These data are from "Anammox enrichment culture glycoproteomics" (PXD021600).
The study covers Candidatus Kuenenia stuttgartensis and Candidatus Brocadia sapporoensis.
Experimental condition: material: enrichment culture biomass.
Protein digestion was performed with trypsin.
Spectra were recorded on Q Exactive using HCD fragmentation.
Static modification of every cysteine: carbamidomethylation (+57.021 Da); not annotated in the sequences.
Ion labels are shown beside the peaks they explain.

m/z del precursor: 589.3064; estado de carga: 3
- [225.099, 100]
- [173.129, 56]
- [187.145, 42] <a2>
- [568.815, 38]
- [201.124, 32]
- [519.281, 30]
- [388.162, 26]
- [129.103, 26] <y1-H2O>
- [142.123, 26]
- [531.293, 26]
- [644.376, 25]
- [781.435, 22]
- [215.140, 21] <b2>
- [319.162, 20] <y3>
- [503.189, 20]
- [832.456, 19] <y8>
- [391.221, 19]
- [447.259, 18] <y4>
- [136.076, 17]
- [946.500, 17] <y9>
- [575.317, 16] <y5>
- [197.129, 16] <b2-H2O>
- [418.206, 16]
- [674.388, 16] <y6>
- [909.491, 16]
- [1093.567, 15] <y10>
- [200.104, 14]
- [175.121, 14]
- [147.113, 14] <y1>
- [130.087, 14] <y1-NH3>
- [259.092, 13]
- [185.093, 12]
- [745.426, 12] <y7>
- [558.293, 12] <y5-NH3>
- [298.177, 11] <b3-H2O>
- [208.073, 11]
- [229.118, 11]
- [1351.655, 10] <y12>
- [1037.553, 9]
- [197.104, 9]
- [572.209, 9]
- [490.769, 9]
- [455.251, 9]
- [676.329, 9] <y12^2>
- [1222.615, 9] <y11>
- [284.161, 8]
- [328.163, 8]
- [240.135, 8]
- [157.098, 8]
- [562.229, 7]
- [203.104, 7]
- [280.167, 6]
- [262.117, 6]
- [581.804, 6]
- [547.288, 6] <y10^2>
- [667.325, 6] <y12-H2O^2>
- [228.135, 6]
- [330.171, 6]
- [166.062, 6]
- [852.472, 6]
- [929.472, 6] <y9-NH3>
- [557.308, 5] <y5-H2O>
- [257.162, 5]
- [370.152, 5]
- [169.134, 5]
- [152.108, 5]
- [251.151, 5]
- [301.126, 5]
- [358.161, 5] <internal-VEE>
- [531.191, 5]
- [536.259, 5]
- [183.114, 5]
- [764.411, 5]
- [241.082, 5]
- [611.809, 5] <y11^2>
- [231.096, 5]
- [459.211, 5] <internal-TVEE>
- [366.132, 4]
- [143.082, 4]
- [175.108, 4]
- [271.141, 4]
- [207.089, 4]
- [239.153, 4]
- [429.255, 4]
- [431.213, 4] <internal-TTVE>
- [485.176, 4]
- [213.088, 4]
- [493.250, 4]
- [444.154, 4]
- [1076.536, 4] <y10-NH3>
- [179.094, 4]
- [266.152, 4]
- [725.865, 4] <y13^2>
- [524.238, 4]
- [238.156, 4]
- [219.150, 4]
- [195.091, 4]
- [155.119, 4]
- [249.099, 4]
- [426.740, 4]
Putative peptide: ITTVEEFNSAVQKGDK [99%]
Mods: none
Formula: C76H124N20O28
Theoretical neutral mass: 1764.8894 Da
Precursor mass error: +4.5 ppm
Explained intensity: 31%
Organism: Kuenenia stuttgartiensis
Neutral mass: 1764.897 Da
Order taken from the database: I1-T2, G14-D15